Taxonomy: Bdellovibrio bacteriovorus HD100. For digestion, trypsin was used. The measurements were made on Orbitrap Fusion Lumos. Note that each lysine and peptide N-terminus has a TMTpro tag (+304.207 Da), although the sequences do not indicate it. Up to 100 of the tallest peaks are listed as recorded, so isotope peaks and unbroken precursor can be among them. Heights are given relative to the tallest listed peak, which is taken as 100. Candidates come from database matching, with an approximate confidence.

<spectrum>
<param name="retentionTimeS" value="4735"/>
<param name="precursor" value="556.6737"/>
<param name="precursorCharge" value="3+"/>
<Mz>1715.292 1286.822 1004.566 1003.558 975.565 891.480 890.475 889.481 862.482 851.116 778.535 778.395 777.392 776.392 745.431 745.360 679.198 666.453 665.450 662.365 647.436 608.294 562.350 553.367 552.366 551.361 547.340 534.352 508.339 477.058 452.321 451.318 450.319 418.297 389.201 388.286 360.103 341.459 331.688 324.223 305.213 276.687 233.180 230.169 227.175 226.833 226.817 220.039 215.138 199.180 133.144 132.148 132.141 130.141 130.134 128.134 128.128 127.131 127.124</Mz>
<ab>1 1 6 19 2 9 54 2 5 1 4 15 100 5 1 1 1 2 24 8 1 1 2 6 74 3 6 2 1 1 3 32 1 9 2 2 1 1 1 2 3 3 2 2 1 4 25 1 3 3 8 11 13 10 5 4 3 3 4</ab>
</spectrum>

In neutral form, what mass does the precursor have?
1666.999 Da, obtained as 3 × (m/z − 1.00728).

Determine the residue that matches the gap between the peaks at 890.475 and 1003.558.
The match is leucine or isoleucine (L/I): gap 113.083, residue mass 113.084.

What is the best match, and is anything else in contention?
LEDDILITK, probability 0.99

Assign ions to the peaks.
y1 451.318 | y2 552.366 | y2++ 276.687 | y3 665.450 | y4 778.535 | b1 418.297 | b2 547.340 | b3 662.365 | b4 777.392 | b5 890.475 | b6 1003.558 | y2-H2O 534.352 | y3-H2O 647.436 | y3-H2O++ 324.223 | a5 862.482 | a6 975.565 | int IL-CO 199.180 | int IT 215.138 | int IL 227.175 | int EDD 360.103 | whole tag 305.213 | reporter 127.124 | reporter 127.131 | reporter 128.128 | reporter 128.134 | reporter 130.134 | reporter 130.141 | reporter 132.141 | reporter 132.148 | reporter 133.144 | y1 isotope 452.321 | y2 isotope 553.367 | y3 isotope 666.453 | b4 isotope 778.395 | b5 isotope 891.480 | b6 isotope 1004.566

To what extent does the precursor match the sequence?
From the calculated m/z, 556.6740, an error of -0.6 ppm follows.